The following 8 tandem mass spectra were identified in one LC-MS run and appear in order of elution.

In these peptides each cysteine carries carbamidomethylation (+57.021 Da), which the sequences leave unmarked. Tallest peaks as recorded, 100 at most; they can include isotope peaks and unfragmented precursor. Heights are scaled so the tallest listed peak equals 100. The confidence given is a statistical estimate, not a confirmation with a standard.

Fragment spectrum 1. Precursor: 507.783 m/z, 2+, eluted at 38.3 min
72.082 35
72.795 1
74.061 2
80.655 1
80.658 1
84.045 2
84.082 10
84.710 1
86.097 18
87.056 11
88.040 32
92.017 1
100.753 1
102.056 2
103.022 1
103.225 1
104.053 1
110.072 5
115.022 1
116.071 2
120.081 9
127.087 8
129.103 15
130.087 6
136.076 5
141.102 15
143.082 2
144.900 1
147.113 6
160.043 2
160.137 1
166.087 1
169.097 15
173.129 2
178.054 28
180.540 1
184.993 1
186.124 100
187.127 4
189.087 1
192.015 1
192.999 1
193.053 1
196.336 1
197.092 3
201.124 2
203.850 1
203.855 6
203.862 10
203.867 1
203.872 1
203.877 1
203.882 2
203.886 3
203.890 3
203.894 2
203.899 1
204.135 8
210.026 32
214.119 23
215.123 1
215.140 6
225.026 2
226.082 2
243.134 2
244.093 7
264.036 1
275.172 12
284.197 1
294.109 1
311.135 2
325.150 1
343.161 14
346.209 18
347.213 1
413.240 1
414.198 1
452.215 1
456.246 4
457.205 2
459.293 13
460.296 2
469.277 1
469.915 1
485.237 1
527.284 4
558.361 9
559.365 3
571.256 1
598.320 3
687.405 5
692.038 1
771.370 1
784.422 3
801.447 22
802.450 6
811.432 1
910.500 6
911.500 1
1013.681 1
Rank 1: NVNEVIAAGK (0.99)
PTMs: none
Measured neutral mass: 1013.551 Da
Interpreted peaks:
immonium V: 72.082
immonium E-H2O: 84.045
immonium K-NH3: 84.082
immonium L/I: 86.097
a1: 87.056
immonium E: 102.056
y1-H2O: 129.103
y1-NH3: 130.087
int AA: 143.082
y1: 147.113
a2: 186.124
a2 isotope: 187.127
b2-NH3: 197.092
y2: 204.135
b2: 214.119
b2 isotope: 215.123
int NE-H2O: 226.082
int NE: 244.093
y3: 275.172
int VIA: 284.197
b3-NH3: 311.135
int VNE-H2O: 325.150
int VNE: 343.161
y4: 346.209
y4 isotope: 347.213
int EVIA: 413.240
int NEVI: 456.246
b4: 457.205
y5: 459.293
y5 isotope: 460.296
y6: 558.361
y6 isotope: 559.365
y7: 687.405
y8-NH3: 784.422
y8: 801.447
y8 isotope: 802.450
b8: 811.432

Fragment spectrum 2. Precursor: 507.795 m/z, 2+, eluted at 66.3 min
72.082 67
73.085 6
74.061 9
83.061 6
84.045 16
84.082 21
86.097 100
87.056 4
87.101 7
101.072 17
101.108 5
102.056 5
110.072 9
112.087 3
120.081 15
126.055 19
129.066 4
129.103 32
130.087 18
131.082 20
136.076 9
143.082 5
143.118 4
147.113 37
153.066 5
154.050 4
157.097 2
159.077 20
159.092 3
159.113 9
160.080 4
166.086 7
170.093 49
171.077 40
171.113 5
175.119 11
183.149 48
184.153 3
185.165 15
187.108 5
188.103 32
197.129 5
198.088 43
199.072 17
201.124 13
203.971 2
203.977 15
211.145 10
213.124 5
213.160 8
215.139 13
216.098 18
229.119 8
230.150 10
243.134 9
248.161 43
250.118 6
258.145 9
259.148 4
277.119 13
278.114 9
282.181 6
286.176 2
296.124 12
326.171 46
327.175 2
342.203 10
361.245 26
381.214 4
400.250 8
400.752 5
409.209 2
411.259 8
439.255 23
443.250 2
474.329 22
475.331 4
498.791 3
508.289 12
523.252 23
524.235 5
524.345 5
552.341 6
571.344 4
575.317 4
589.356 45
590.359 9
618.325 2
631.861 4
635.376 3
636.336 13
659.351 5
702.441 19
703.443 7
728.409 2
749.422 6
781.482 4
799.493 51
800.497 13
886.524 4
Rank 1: QSPIDILTK (0.99)
PTMs: none
Measured neutral mass: 1013.575 Da
Interpreted peaks:
immonium T: 74.061
immonium Q-NH3: 84.045
immonium K-NH3: 84.082
immonium L/I: 86.097
immonium L/I isotope: 87.101
a1: 101.072
immonium K: 101.108
y1-H2O: 129.103
y1-NH3: 130.087
y1: 147.113
int PI-CO: 183.149
int PI-CO isotope: 184.153
a2: 188.103
int LT-H2O: 197.129
b2-H2O: 198.088
b2-NH3: 199.072
int ID-CO: 201.124
int PI: 211.145
int LT: 215.139
b2: 216.098
int ID: 229.119
y2-H2O: 230.150
y2: 248.161
y5-H2O++: 286.176
b3-NH3: 296.124
int PID: 326.171
int PID isotope: 327.175
int IDI: 342.203
y3: 361.245
y7++: 400.250
y7++ isotope: 400.752
b4-NH3: 409.209
int PIDI: 439.255
int DILT: 443.250
y4: 474.329
y4 isotope: 475.331
prec-H2O++: 498.791
b5-H2O: 523.252
b5-NH3: 524.235
int PIDIL: 552.341
y5-H2O: 571.344
y5: 589.356
y5 isotope: 590.359
b6-H2O: 636.336
y6: 702.441
y6 isotope: 703.443
b7-H2O: 749.422
y7-H2O: 781.482
y7: 799.493
y7 isotope: 800.497
y8: 886.524

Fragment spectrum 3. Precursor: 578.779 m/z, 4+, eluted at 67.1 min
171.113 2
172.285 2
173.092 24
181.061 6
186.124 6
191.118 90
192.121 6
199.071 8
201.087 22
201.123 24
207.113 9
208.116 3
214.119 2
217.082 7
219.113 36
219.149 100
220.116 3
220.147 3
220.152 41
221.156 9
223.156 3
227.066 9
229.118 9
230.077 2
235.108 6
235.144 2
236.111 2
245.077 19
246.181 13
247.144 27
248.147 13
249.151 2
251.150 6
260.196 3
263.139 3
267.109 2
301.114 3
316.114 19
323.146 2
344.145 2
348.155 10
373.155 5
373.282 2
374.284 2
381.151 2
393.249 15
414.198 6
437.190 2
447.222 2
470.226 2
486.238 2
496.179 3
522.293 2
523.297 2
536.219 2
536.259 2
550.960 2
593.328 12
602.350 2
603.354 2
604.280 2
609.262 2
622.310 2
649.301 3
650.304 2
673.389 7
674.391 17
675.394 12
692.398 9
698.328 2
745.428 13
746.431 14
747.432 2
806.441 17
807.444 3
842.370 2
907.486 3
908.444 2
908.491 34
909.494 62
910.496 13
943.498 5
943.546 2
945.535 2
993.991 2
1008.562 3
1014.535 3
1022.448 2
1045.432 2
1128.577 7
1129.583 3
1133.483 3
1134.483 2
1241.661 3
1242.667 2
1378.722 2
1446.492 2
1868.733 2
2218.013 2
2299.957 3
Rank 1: FAEDLDNEHLNAHNVAEFVK (0.99)
PTMs: none
Measured neutral mass: 2311.087 Da
Interpreted peaks:
a2: 191.118
a2 isotope: 192.121
b2: 219.113
b2 isotope: 220.116
y2: 246.181
int AED: 316.114
int NAH: 323.146
int DLD: 344.145
b3: 348.155
int NEH: 381.151
y3: 393.249
int NVAE: 414.198
int NAHN: 437.190
int VAEF: 447.222
int DNEH: 496.179
y4: 522.293
y4 isotope: 523.297
b9++: 536.219
y5: 593.328
y6-H2O: 674.391
y6-H2O isotope: 675.394
y6: 692.398
y7: 806.441
y7 isotope: 807.444
y8: 943.498
y9: 1014.535
y10: 1128.577
y10 isotope: 1129.583
y11: 1241.661
y11 isotope: 1242.667
y12: 1378.722

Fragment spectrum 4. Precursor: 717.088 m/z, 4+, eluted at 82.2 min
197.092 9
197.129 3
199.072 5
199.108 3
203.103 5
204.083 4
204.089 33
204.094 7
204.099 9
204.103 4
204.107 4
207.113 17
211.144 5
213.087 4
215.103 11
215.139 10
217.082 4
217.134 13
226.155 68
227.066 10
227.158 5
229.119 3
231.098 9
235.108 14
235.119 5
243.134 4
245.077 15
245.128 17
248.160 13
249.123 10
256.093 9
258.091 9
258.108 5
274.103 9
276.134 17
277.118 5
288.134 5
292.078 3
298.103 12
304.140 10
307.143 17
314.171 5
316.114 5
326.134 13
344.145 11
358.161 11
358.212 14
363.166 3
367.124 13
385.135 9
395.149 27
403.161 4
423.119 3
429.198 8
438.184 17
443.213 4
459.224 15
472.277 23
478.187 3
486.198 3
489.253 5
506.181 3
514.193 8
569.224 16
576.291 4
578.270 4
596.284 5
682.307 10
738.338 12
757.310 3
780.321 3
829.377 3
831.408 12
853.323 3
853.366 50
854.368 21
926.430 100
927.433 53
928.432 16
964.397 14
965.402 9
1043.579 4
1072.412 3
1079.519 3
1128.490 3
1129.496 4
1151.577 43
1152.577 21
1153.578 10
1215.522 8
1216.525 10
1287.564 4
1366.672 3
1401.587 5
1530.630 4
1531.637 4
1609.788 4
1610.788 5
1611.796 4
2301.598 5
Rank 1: ALEDASFQPCHPFVDPKPFIMMCK (0.90)
PTMs: only the fixed ones
Measured neutral mass: 2864.323 Da
Interpreted peaks:
int DAS-H2O: 256.093
int DAS: 274.103
int EDA-H2O: 298.103
y2: 307.143
b3: 314.171
int EDA: 316.114
int LED: 358.161
int PFI: 358.212
int SFQ: 363.166
int PCH: 395.149
int MMC: 423.119
b4: 429.198
y3: 438.184
int PFVD: 459.224
int PFIM: 489.253
y4: 569.224
y9++: 576.291
y5: 682.307
int PCHPFV: 738.338
int PFIMMC: 780.321
y6: 829.377
y7: 926.430
y7 isotope: 927.433
y7 2nd isotope: 928.432
y9: 1151.577
y9 isotope: 1152.577
y9 2nd isotope: 1153.578
y13: 1609.788
y13 isotope: 1610.788
y13 2nd isotope: 1611.796

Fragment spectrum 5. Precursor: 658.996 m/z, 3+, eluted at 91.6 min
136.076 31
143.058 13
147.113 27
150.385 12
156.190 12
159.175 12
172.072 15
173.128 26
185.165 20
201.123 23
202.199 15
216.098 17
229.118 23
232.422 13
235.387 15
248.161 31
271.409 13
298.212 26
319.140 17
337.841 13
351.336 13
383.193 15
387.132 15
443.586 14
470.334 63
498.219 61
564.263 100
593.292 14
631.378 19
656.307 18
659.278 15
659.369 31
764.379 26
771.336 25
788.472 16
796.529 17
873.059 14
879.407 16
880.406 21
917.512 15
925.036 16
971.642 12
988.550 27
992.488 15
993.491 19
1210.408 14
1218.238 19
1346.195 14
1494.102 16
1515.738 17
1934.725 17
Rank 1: ICPEGVDIVLDSLGGSDTK (0.90)
PTMs: only the fixed ones
Measured neutral mass: 1973.966 Da
Interpreted peaks:
y1: 147.113
y2: 248.161
int PEGV: 383.193
int CPE: 387.132
int PEGVD: 498.219
y6: 564.263
b6: 656.307
y8: 764.379
b7: 771.336
y9: 879.407
y10: 992.488

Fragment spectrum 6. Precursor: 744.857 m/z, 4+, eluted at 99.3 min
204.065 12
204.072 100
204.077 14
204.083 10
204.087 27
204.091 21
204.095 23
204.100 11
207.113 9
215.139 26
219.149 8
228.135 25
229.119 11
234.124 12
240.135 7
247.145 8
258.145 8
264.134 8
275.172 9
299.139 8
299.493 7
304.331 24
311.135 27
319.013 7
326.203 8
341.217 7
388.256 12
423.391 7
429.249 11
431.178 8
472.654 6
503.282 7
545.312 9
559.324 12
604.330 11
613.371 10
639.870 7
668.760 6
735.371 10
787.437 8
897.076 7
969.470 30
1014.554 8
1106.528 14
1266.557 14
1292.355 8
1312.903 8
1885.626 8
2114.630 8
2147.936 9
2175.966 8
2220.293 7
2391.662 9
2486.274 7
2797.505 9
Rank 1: ALLNFVEAQAQYYAQCHAYMTDLQK (0.90)
PTMs: only the fixed ones
Measured neutral mass: 2975.399 Da
Interpreted peaks:
y2-NH3: 258.145
y2: 275.172
y3: 388.256
y4: 503.282
b5: 559.324
y5: 604.330
y6: 735.371
b7: 787.437
y8: 969.470
y9: 1106.528
y10: 1266.557

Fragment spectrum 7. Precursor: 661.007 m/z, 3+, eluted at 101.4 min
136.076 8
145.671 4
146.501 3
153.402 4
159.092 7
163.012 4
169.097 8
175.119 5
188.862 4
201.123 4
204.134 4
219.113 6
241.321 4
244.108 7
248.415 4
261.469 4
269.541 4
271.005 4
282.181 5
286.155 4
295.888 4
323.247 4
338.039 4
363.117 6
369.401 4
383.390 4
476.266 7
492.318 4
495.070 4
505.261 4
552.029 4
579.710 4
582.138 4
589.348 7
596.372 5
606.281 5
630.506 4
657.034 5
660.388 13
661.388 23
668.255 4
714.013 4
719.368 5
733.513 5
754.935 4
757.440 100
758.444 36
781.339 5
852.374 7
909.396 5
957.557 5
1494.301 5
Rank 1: FAMCSALAATSLPALVMAR (0.99)
PTMs: only the fixed ones
Measured neutral mass: 1979.999 Da
Interpreted peaks:
int PA: 169.097
y1: 175.119
int SL: 201.123
b2: 219.113
int LPA: 282.181
int AMC: 363.117
y4: 476.266
y5: 589.348
b6: 668.255
y7: 757.440
y7 isotope: 758.444
b7: 781.339
b8: 852.374
y9: 957.557

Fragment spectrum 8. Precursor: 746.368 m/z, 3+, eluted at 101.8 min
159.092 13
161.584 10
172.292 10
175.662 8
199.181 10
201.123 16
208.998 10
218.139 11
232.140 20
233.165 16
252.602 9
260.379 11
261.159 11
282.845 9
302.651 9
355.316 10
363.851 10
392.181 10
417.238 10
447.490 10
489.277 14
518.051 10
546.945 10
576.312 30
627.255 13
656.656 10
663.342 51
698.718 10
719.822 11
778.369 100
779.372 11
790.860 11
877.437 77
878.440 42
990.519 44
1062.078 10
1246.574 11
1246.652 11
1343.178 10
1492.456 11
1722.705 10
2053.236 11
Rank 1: EIGCNAVADVAFIVDSSGSIGR (0.90)
PTMs: only the fixed ones
Measured neutral mass: 2236.082 Da
Interpreted peaks:
int SI: 201.123
y2: 232.140
int FI-CO: 233.165
int FI: 261.159
y5: 489.277
y6: 576.312
b6-H2O: 627.255
y7: 663.342
y8: 778.369
y8 isotope: 779.372
y9: 877.437
y9 isotope: 878.440
y10: 990.519

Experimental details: The sample was digested using trypsin. Instrument of acquisition: Q Exactive.